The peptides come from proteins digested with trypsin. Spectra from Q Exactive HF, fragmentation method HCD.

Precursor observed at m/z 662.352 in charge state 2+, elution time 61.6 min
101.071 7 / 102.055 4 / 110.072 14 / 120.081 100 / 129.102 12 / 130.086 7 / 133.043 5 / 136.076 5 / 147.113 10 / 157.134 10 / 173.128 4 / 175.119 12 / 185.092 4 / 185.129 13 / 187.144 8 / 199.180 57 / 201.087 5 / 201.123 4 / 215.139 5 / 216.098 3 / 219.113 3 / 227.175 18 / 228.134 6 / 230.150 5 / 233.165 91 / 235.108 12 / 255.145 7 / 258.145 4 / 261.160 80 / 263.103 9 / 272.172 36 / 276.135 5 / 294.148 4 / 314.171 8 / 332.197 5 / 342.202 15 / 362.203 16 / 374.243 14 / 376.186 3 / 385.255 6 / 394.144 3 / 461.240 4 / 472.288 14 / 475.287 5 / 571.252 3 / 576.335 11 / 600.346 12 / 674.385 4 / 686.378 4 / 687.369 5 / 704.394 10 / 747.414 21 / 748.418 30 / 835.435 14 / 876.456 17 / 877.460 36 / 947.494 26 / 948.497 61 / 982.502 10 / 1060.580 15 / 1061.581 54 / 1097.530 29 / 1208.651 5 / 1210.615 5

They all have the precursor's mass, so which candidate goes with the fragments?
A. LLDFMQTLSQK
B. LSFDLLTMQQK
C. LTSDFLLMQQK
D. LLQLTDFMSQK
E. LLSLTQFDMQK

A fits best. b and y ions with a match: 11 for A, 3 for B, 3 for C, 5 for D and 4 for E.

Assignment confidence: high
Explained peaks:
101.071 → imm. Q
120.081 → imm. F
129.102 → y1-H2O
130.086 → y1-NH3
147.113 → y1
199.180 → a2
227.175 → b2
258.145 → y2-NH3
342.202 → b3
362.203 → y3
376.186 → int(LDF)
394.144 → int(DFM)
475.287 → y4
576.335 → y5
686.378 → y6-H2O
687.369 → y6-NH3
704.394 → y6
835.435 → y7
982.502 → y8
1097.530 → y9
1210.615 → y10
Another precursor seems to contribute: LFLAEFQSIPR/2 at m/z 660.87, with y1 175.119, b2 261.160, y2 272.172, b3 374.243, y3 385.255, y4 472.288, y5 600.346, y6 747.414, y7 876.456, y8 947.494, y9 1060.580